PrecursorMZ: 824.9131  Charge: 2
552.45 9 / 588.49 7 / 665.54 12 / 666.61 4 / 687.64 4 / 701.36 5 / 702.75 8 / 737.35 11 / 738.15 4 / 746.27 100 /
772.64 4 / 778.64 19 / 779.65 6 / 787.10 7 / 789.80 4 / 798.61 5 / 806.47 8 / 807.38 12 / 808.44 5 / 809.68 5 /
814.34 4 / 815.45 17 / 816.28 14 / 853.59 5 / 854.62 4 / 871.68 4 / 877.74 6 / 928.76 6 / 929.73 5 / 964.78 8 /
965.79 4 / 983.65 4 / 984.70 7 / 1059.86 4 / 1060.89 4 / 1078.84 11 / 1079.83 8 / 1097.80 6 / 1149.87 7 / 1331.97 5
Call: ASPDEANSVIIDYVR
P(correct): 0.99
Alternatives: none
PTMs: none | Chemical formula: C71H113N19O26 | Calculated monoisotopic mass: 1647.8104 Da | Mass error: +0.7 ppm | Share of listed intensity explained: 61% | Bonds covered: 9 of 14 | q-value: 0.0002 | Measured neutral mass: 1647.812 Da
Labelled peaks:
- y4, 552.45
- y5, 665.54
- y5+i, 666.61
- y13-H2O(2+), 737.35
- y13(2+), 746.27
- b8, 772.64
- y6, 778.64
- y6+i, 779.65
- y14(2+), 789.80
- b9-H2O, 853.59
- b9, 871.68
- y7, 877.74
- y8, 964.78
- y8+i, 965.79
- b10, 984.70
- y9, 1078.84
- b11, 1097.80
- y10, 1149.87

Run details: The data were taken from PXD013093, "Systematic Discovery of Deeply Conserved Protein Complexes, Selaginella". Organism of origin: Selaginella moellendorffii. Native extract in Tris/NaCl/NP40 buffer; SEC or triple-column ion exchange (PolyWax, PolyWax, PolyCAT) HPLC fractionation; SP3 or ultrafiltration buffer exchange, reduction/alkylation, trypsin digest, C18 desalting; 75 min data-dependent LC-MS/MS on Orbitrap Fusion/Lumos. Sample conditions: run type: fraction series; material: green tissue; extract: native protein extract, size exclusion chromatography; fraction: SEC fraction 23. Digestion of the proteins employed trypsin. Spectra from Orbitrap Fusion Lumos. MS2 resolution: low (0.5 m/z tolerance).